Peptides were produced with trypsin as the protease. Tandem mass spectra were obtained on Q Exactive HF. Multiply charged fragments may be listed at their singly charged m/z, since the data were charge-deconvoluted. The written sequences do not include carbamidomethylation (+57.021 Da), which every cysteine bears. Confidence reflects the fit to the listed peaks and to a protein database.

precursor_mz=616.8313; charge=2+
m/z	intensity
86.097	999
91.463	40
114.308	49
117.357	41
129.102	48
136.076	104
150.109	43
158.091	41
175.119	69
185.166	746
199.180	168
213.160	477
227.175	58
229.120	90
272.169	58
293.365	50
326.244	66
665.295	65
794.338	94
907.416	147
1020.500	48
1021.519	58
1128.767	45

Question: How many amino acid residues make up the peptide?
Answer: A total of 10 residues.

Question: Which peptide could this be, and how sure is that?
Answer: LVLLETEEMR (99%)

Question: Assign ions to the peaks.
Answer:
Imm-L/I	86.10
y1-17	158.09
y1	175.12
a2	185.17
int(LL-28)	199.18
b2	213.16
int(LL)	227.18
b3	326.24
y5	665.30
y6	794.34
y7	907.42
y8	1020.50

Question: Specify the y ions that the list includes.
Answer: y1, y5, y6, y7 and y8.

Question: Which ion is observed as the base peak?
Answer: It is Imm-L/I at m/z 86.097: the immonium ion of leucine or isoleucine.